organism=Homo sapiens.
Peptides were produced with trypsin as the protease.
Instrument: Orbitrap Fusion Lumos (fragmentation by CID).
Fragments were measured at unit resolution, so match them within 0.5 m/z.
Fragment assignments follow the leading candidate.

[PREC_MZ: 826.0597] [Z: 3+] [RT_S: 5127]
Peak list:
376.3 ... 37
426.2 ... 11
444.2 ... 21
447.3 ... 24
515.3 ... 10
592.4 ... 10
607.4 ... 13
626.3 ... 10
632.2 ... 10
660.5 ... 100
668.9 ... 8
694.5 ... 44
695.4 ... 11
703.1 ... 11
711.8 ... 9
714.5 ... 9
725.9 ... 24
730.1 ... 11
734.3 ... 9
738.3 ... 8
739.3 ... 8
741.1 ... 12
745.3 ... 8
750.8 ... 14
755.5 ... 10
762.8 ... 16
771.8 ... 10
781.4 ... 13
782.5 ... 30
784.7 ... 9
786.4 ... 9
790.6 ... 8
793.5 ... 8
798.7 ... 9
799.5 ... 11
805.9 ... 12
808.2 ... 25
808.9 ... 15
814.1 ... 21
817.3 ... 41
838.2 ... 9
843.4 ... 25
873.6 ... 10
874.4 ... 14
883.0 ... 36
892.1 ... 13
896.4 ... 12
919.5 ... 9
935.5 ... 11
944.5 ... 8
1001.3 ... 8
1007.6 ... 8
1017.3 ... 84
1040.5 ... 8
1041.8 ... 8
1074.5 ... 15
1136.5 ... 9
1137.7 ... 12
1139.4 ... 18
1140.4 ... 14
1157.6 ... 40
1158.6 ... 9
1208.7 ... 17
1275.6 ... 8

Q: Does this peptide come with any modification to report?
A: Yes, namely acetylation on the N-terminus, carbamidomethylation on C20 and a TMT 6/10/11-plex tag on K22.

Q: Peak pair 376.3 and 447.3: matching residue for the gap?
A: The gap equals 71.0 and corresponds to alanine (A), which has a residue mass of 71.0.

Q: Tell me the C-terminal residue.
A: K (lysine).

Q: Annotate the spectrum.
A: {"y1": 376.3, "b4-H2O": 426.2, "b4": 444.2, "y2": 447.3, "y3": 607.4, "y10²⁺": 660.5, "y4": 694.5, "y4 M+1": 695.4, "y12²⁺": 738.3, "b16²⁺": 771.8, "y14²⁺": 817.3, "b8": 843.4, "y15²⁺": 883.0, "b18²⁺": 892.1, "y6": 935.5, "y18²⁺": 1017.3, "b21-H2O²⁺": 1041.8, "y19²⁺": 1074.5, "b12": 1157.6, "b12 M+1": 1158.6}

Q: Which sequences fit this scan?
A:
1. [+42.0106]-GTQDPGNMGTGVPASEQISC[+57.0215]AK[+229.1629], 0.99

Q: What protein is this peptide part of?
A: Non-lysosomal glucosylceramidase (GBA2, Q9HCG7), residues 2 to 23.